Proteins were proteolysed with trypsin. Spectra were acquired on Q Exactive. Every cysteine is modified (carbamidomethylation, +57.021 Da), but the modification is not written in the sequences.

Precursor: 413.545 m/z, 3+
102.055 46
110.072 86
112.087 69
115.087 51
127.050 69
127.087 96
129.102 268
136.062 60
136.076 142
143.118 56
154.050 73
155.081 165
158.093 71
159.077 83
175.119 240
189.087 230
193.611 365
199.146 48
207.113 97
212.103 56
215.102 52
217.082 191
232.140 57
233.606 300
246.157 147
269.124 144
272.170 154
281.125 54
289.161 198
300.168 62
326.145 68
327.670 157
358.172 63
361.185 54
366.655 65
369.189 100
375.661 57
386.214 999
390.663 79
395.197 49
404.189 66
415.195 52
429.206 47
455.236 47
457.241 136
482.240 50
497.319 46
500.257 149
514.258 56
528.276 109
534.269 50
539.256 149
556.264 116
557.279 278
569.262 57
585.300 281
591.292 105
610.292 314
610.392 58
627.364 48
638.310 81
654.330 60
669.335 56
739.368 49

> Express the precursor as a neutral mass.
Multiplying (m/z − 1.00728) by 3 gives a neutral mass of 1237.613 Da.

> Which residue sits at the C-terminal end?
Arginine, R.

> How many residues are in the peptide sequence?
Residues: 14.

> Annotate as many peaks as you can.
386.214 (y4+), 193.611 (y4++), 585.300 (b7+), 557.279 (y6+), 175.119 (y1+), 289.161 (y3+), 155.081 (internal GP), 327.670 (y7++), 500.257 (y5+), 269.124 (internal PGN), 457.241 (b5+), 528.276 (b6+), 369.189 (y4-NH3+), 127.087 (internal GP-CO), 158.093 (y1-NH3+), 112.087 (R-NH3 immonium), 326.145 (internal GPGN), 358.172 (b4+), 654.330 (y7+), 232.140 (y2+), 212.103 (internal NP), 361.185 (b9-H2O++), 215.102 (internal DV), 739.368 (b9+)

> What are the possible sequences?
1. GGKDVAGPGNPGGR (99%)

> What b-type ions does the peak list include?
b4, b5, b6, b7 and b9.

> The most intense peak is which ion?
The peak at m/z 386.214 belongs to y4+, i.e. the last 4 residues (PGGR), charge 1+.

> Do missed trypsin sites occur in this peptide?
Yes; the enzyme missed 1, after K3.